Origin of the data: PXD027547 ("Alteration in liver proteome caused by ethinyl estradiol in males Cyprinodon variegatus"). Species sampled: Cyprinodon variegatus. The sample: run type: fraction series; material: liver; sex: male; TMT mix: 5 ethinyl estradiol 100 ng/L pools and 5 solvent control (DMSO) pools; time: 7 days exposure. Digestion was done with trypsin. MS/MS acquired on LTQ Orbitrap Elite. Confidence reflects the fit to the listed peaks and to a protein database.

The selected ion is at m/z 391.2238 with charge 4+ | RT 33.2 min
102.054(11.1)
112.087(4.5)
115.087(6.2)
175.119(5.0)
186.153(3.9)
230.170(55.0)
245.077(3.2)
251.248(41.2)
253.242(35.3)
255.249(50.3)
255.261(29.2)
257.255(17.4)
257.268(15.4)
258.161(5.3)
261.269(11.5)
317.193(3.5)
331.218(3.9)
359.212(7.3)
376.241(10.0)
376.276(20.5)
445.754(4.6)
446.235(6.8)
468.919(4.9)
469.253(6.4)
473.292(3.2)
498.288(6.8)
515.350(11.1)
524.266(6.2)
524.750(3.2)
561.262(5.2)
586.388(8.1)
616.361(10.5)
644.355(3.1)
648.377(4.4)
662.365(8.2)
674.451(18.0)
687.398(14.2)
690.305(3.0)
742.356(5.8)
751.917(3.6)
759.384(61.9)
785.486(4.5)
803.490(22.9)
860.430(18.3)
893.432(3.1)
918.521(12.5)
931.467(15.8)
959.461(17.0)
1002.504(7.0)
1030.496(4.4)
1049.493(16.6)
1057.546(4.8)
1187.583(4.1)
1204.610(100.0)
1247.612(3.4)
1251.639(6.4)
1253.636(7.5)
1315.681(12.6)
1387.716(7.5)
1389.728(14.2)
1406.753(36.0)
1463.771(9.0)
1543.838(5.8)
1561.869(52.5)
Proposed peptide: (tmt)-EREDEAARK(tmt) (prob. 99%)
Formula: C59[13C]8H114N18[15N]2O22
Bond coverage: 8 of 8
Stretches of unproven order: none
Peak assignments:
102.054(11.1) (immonium E)
112.087(4.5) (immonium R-NH3)
115.087(6.2) (?)
175.119(5.0) (?)
186.153(3.9) (?)
230.170(55.0) (cleaved tag)
245.077(3.2) (?)
251.248(41.2) (?)
253.242(35.3) (?)
255.249(50.3) (?)
255.261(29.2) (?)
257.255(17.4) (?)
257.268(15.4) (?)
258.161(5.3) (b2++)
261.269(11.5) (?)
317.193(3.5) (?)
331.218(3.9) (a1+)
359.212(7.3) (b1+)
376.241(10.0) (?)
376.276(20.5) (y1+)
445.754(4.6) (?)
446.235(6.8) (?)
468.919(4.9) (?)
469.253(6.4) (?)
473.292(3.2) (?)
498.288(6.8) (b2-NH3+)
515.350(11.1) (y2-NH3+)
524.266(6.2) (?)
524.750(3.2) (?)
561.262(5.2) (?)
586.388(8.1) (y3-NH3+)
616.361(10.5) (a3+)
644.355(3.1) (b3+)
648.377(4.4) (?)
662.365(8.2) (?)
674.451(18.0) (y4+)
687.398(14.2) (?)
690.305(3.0) (?)
742.356(5.8) (b4-NH3+)
751.917(3.6) (?)
759.384(61.9) (b4+)
785.486(4.5) (y5-H2O+)
803.490(22.9) (y5+)
860.430(18.3) (?)
893.432(3.1) (?)
918.521(12.5) (y6+)
931.467(15.8) (a6+)
959.461(17.0) (b6+)
1002.504(7.0) (a7+)
1030.496(4.4) (b7+)
1049.493(16.6) (?)
1057.546(4.8) (?)
1187.583(4.1) (?)
1204.610(100.0) (?)
1247.612(3.4) (?)
1251.639(6.4) (?)
1253.636(7.5) (?)
1315.681(12.6) (?)
1387.716(7.5) (?)
1389.728(14.2) (?)
1406.753(36.0) (?)
1463.771(9.0) (?)
1543.838(5.8) (?)
1561.869(52.5) (precursor+)